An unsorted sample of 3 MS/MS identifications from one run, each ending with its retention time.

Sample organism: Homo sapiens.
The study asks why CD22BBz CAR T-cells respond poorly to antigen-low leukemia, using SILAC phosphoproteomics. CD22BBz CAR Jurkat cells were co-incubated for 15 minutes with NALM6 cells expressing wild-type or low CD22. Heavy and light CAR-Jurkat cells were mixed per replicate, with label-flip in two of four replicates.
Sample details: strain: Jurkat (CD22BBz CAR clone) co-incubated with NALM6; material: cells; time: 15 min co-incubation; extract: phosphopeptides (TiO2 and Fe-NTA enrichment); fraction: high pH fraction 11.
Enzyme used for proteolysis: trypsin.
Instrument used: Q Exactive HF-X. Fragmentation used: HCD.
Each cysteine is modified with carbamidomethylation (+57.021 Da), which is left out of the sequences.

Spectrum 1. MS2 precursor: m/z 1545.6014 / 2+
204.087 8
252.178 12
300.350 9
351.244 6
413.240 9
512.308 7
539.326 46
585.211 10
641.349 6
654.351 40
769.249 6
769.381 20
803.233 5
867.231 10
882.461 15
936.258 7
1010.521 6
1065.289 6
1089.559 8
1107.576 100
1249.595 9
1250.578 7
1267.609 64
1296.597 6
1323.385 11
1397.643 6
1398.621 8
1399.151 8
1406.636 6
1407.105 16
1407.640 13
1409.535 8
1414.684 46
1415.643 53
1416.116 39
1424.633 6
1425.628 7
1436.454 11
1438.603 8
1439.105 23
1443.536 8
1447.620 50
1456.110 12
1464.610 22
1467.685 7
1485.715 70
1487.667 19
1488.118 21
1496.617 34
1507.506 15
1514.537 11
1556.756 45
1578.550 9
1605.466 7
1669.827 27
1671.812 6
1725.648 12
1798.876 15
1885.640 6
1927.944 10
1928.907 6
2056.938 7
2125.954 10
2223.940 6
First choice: AM(ox)DNHS(ph)DS(ph)EEELAAFCPQLDDSTVAR(+6)
Confidence in the match: high, 99%
Identified fragments:
- 1107.576: y10
- 1485.715: y13
- 1267.609: y11
- 539.326: y5
- 1414.684: y12
- 1556.756: y14
- 654.351: y6
- 1496.617: prec-H3PO4^2
- 1669.827: y15
- 769.381: y7
- 1798.876: y16
- 882.461: y8
- 1507.506: b13-H3PO4
- 252.178: y2
- 1436.454: b12-H3PO4
- 1323.385: b11-H3PO4
- 1927.944: y17
- 585.211: b5
- 2125.954: y19-H3PO4
- 867.231: b7
- 1578.550: b14-H3PO4
- 1249.595: y11-H2O
- 1089.559: y10-H2O
- 1605.466: b13
- 1250.578: y11-NH3
- 936.258: b8-H3PO4
- 1467.685: y13-H2O
- 2056.938: y18
- 769.249: b7-H3PO4
- 1065.289: b9-H3PO4
- 1010.521: y9
- 1885.640: b16-H3PO4
- 351.244: y3
- 1397.643: y12-NH3
- 2223.940: y19
- 803.233: b13^2
RT: 100.4 min

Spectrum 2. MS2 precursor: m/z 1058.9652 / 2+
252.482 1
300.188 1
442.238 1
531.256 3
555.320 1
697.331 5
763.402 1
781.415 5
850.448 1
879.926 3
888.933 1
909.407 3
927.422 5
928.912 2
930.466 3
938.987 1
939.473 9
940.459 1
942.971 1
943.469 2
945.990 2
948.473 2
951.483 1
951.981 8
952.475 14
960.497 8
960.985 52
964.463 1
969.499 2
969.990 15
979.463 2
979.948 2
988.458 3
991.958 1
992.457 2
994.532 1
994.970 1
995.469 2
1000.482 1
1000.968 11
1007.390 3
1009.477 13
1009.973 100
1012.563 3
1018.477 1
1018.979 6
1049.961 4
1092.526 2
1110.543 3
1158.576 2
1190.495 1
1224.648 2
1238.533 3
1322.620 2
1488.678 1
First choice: R(+6)HCAPS(ph)PDR(+6)S(ph)PELSSSR(+6)
Confidence in the match: high, 99%
Identified fragments:
- 1009.973: prec-H3PO4^2
- 781.415: y7
- 697.331: b6-H3PO4
- 1049.961: prec-H2O^2
- 1007.390: b8
- 1110.543: y9
- 909.407: b8-H3PO4
- 1238.533: b10-H3PO4
- 531.256: b4
- 1012.563: y9-H3PO4
- 1092.526: y9-H2O
- 1322.620: y11
- 1224.648: y11-H3PO4
- 928.912: y16-H3PO4^2
- 763.402: y7-H2O
- 555.320: y5
- 850.448: y8-H3PO4
- 442.238: y4
- 300.188: b2
- 1488.678: y13-H3PO4
RT: 32.1 min

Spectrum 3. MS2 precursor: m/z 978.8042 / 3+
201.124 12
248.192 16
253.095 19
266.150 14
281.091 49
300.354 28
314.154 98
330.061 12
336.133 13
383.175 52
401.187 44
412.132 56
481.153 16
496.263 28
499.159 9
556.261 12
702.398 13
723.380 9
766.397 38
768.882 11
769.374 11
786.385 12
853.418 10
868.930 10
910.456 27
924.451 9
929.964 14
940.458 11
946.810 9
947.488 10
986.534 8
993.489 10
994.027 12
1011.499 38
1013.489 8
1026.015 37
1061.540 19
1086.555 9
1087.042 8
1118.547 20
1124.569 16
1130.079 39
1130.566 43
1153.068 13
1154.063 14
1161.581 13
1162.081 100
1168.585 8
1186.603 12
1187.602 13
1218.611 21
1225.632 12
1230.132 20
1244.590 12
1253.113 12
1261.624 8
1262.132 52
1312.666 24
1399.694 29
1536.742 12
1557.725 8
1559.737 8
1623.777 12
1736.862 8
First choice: S(ph)LMSISNAGSGLLSHSSTLTGSPIM(ox)EEK(+4)
Confidence in the match: high, 98%
Identified fragments:
- 1162.081: y23^2
- 314.154: b3-H3PO4
- 412.132: b3
- 1262.132: y25^2
- 281.091: b2
- 401.187: b4-H3PO4
- 1130.079: y23-CH4SO^2
- 766.397: y6
- 1011.499: y9
- 1026.015: y20^2
- 1399.694: y13
- 910.456: y8
- 1312.666: y12
- 1218.611: y24^2
- 1118.547: y22^2
- 1230.132: y25-CH4SO^2
- 253.095: a2
- 1061.540: y21^2
- 1124.569: y10
- 481.153: b4-H2O
- 1153.068: y23-H2O^2
- 702.398: y6-CH4SO
- 1536.742: y14
- 1253.113: y25-H2O^2
- 1623.777: y15
- 201.124: int. SI
- 786.385: b8-H3PO4
- 556.261: y4
- 1225.632: y11
- 768.882: y14^2
- 853.418: y7
- 993.489: y9-H2O
- 868.930: y16^2
- 499.159: b4
- 1086.555: y22-CH4SO^2
- 1736.862: y16
RT: 107.8 min